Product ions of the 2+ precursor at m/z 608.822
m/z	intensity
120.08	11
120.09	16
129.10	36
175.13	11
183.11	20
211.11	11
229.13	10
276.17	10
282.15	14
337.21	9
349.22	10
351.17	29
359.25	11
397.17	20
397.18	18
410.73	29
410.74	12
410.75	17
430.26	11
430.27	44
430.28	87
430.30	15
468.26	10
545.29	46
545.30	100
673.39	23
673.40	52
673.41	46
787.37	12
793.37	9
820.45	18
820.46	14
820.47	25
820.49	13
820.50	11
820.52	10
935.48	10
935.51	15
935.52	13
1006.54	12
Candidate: (pyro)-QVADFKDALAR (confidence 99%)
PTMs: cyclisation to pyroglutamate on the N-terminus
Theoretical neutral mass: 1215.6248 Da
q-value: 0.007
From protein: Ribonuclease T2 (RNASET2, O00584)
Protein positions: 164-174
Residues whose order the peaks leave open: Q1-V2, L9-R11
What each peak is: 359.25: y3, 430.28: y4, 545.30: y5, 673.40: y6, 337.21: y6++, 820.46: y7, 410.73: y7++, 935.51: y8, 468.26: y8++, 1006.54: y9, 211.11: b2, 282.15: b3, 397.18: b4, 787.37: b7, 229.13: y2-NH3, 183.11: a2, 120.08: Imm-F

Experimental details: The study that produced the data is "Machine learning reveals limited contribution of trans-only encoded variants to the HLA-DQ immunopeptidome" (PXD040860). The biological source of the sample is Homo sapiens. The sample: run type: fraction series; strain: IHW09004; material: HLA-homozygous B lymphoblastoid cells; medium: RPMI with 15% fetal bovine serum and sodium pyruvate; extract: HLA-DQ-bound peptides (SPVL3 antibody affinity eluate); fraction: RP-HPLC fraction 21. Prep note: protease digestion skipped. MS used: TripleTOF 5600.